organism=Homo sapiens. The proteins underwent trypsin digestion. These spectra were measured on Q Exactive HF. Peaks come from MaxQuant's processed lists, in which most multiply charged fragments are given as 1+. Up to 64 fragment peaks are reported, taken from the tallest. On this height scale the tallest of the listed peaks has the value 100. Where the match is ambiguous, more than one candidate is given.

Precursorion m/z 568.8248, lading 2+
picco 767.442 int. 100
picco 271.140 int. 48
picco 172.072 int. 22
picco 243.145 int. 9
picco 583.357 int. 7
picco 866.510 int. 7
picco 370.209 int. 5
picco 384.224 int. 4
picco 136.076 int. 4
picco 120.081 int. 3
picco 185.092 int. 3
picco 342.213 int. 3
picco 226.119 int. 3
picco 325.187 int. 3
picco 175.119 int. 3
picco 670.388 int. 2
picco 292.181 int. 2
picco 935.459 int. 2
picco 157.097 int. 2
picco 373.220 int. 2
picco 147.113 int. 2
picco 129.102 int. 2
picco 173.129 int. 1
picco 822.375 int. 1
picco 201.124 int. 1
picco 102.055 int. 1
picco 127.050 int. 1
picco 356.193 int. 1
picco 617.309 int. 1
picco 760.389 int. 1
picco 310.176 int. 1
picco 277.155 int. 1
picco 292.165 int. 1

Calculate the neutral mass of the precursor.
That works out to 1135.635 Da: (m/z − 1.00728) × 2.

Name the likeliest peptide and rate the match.
GNVVPSPLPTR
Assignment confidence: 0.99

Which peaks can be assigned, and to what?
y1 175.119, y3 373.220, y5 583.357, y5^2 292.181, y6 670.388, y7 767.442, y7^2 384.224, y8 866.510, b2 172.072, b3 271.140, b4 370.209, y3-NH3 356.193, a3 243.145, a4 342.213, internal-PS-CO 157.097, internal-PS 185.092